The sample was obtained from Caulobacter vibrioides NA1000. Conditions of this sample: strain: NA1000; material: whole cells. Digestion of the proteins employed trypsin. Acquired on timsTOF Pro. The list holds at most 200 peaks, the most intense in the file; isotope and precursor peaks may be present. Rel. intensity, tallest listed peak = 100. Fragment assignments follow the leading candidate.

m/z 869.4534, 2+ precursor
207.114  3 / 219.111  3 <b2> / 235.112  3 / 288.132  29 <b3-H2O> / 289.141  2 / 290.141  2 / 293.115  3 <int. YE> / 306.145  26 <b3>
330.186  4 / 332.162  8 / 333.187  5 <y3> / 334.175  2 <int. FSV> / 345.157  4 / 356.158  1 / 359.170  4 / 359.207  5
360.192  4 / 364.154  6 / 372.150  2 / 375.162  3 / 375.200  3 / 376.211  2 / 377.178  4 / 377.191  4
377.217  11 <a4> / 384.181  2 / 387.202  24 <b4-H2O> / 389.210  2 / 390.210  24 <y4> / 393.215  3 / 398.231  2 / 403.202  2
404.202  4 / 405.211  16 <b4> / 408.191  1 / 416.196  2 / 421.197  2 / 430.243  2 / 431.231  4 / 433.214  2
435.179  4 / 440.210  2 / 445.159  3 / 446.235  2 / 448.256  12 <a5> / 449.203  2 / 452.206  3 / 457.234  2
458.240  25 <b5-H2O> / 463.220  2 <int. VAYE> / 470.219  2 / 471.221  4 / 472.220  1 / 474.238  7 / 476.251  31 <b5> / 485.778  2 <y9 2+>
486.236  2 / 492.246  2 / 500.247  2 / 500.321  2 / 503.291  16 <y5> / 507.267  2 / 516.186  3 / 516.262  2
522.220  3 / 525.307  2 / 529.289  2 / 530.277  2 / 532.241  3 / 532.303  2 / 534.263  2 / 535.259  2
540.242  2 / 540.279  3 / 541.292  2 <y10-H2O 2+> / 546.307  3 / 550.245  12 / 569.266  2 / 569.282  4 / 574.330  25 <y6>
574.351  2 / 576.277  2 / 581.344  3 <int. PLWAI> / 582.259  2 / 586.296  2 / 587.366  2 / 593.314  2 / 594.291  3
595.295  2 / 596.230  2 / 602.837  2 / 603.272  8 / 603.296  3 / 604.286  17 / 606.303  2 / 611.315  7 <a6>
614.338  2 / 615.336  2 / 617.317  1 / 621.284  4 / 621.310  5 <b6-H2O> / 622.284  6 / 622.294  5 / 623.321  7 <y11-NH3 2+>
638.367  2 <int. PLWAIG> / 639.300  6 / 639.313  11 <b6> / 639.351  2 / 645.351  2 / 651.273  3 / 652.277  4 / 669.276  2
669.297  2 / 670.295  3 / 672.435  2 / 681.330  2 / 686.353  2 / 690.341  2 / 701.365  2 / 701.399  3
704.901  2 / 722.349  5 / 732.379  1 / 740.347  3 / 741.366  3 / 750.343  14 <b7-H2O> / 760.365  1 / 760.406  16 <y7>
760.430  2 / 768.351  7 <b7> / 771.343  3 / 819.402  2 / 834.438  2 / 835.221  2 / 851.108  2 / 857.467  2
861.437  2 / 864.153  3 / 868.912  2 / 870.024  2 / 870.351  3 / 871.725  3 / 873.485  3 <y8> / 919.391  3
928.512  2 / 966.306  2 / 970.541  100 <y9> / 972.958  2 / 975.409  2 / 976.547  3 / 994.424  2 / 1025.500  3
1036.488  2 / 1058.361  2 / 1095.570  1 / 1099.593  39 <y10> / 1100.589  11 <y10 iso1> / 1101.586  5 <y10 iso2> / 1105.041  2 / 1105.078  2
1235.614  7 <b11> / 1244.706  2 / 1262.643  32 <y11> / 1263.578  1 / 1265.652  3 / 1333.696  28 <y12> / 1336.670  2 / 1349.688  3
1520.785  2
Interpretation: AFSVAYEPLWAIGTGR
How sure: 0.99
Modifications: none
Elemental formula: C82H120N20O22
Calculated mass: 1736.8886 Da
Explained intensity: 60%
Bonds covered: 12 of 15
Species: Caulobacter vibrioides
Residues whose order the peaks leave open: A1-F2, T14-R16